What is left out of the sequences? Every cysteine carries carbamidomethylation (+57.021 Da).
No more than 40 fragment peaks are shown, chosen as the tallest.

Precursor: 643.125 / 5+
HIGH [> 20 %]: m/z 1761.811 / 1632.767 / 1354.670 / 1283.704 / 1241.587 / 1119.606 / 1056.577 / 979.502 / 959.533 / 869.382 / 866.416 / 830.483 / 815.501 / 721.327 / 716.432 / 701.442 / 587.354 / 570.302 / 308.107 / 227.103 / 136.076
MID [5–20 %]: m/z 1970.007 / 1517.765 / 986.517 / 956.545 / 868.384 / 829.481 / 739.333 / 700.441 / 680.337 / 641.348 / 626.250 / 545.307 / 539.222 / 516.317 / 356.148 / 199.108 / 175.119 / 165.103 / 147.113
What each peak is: y1 = 147.113, y5 = 545.307, y9 = 986.517, b5 = 570.302, b6 = 641.348, b11 = 1241.587, b12 = 1354.670, b13 = 1517.765, b14 = 1632.767, b15 = 1761.811, immonium Y = 136.076
Top candidate: RIGENAEAERDIYDELLTHAEIQGNINK
How sure: 0.90
Mods: none | Chemical formula: C136H219N41O49 | Calculated mass: 3210.5905 Da | Bond coverage: 10 of 27 | Protein: Ras GTPase-activating-like protein IQGAP1 isoform X1 (iqgap1, A0AC58FXE0) | Location: 274-301 | Organism: Danio rerio | Precursor neutral mass: 3210.589 Da | Order not fixed by the main ion series: R1-N5, E7-D11, L16-H19, A20-Q23, G24-N27

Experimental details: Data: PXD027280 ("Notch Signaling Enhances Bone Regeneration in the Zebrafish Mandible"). Sampled organism(s): Danio rerio. The digest was prepared with trypsin. Instrument for these spectra: Q Exactive HF. Charge deconvolution was applied to those fragments whose charge was readable.